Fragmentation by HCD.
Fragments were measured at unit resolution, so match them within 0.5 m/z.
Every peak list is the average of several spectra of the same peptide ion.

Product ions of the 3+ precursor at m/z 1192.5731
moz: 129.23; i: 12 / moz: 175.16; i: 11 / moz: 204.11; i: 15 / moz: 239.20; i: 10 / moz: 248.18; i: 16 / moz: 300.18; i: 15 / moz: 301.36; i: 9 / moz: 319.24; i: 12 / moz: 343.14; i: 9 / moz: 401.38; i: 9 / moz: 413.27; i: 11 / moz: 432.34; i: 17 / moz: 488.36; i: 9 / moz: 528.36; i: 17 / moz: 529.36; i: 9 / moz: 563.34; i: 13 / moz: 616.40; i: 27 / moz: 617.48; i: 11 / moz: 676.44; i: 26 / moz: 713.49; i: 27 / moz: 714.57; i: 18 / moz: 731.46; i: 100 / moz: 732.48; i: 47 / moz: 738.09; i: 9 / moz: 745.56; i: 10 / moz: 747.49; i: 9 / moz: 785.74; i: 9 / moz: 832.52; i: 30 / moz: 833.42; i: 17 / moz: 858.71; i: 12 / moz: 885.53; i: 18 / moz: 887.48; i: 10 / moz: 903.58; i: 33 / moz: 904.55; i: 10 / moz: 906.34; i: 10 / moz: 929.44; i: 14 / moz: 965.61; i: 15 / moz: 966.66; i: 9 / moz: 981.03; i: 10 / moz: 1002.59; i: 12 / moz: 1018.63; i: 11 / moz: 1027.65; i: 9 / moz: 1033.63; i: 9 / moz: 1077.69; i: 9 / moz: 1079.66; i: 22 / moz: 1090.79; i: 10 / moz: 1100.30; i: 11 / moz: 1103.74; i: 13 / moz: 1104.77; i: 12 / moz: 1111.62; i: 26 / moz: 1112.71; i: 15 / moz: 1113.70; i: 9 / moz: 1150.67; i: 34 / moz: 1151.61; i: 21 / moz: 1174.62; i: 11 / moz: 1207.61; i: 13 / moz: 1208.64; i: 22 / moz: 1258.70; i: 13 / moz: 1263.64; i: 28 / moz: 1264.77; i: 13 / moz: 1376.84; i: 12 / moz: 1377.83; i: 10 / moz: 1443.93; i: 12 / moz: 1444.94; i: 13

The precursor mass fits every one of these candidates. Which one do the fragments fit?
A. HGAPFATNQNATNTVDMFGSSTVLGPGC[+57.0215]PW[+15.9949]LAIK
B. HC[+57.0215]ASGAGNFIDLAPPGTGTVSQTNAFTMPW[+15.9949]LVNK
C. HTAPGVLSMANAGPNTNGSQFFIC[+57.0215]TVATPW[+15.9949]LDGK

Which one? C, HTAPGVLSMANAGPNTNGSQFFIC[+57.0215]TVATPW[+15.9949]LDGK.

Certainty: 99%
Matched peaks: 129.23: y1-H2O, 204.11: y2 or b4 2+, 239.20: b2, 319.24: y3, 432.34: y4, 563.34: b6, 616.40: y5-H2O, 617.48: y5-H2O isotope, 676.44: b7, 713.49: y6-H2O, 731.46: y6, 732.48: y6 isotope, 745.56: b8-H2O, 832.52: y7, 833.42: y7 isotope, 885.53: y8-H2O, 903.58: y8, 904.55: y8 isotope, 965.61: b10, 966.66: b10 isotope, 1002.59: y9, 1079.66: b11 or y19 2+, 1103.74: y10, 1150.67: b12, 1151.61: b12 isotope, 1207.61: b13, 1263.64: y11, 1264.77: y11 isotope, 1376.84: y12, 1377.83: y12 isotope